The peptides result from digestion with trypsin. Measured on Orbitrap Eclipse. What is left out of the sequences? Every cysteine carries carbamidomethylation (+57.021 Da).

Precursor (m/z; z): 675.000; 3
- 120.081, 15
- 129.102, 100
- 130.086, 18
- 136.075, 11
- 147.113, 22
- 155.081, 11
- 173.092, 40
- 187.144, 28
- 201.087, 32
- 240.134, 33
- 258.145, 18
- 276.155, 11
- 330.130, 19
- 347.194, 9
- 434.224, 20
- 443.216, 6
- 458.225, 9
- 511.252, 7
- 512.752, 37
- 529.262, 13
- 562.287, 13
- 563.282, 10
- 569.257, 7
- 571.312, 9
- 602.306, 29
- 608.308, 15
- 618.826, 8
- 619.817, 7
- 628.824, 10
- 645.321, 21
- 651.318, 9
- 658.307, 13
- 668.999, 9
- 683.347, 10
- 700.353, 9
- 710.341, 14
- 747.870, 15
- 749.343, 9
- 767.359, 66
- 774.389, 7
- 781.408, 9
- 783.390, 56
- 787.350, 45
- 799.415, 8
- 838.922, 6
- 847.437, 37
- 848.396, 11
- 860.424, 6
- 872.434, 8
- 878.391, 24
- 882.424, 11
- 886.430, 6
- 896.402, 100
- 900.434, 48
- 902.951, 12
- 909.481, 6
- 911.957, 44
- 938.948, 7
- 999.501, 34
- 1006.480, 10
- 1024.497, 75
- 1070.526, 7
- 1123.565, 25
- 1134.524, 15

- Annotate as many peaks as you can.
  147.113 is y1, 276.155 is y2, 347.194 is y3, 434.224 is y4, 710.341 is y6, 767.359 is y7, 896.402 is y8, 1024.497 is y9, 512.752 is y9²⁺, 1123.565 is y10, 562.287 is y10²⁺, 618.826 is y11²⁺, 683.347 is y12²⁺, 747.870 is y13²⁺, 783.390 is y14²⁺, 847.437 is y15²⁺, 911.957 is y16²⁺, 608.308 is y16³⁺, 651.318 is y17³⁺, 201.087 is b2, 330.130 is b3, 458.225 is b4, 529.262 is b5, 658.307 is b6, 787.350 is b7, 900.434 is b8, 999.501 is b9, 628.824 is b11²⁺, 938.948 is b17²⁺, 129.102 is y1-H2O, 130.086 is y1-NH3, 258.145 is y2-H2O, 749.343 is y7-H2O, 878.391 is y8-H2O, 1006.480 is y9-H2O, 774.389 is y14-H2O²⁺, 838.922 is y15-NH3²⁺, 902.951 is y16-H2O²⁺, 511.252 is b5-H2O, 882.424 is b8-H2O, 619.817 is b11-H2O²⁺, 173.092 is a2, 872.434 is a8, 668.999 is precursor-H2O³⁺, 443.216 is internal-AEEI, 120.081 is imm(F)

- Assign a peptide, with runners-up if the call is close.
  AEEKAEEIVKEGFESAEK
Conf.: 99%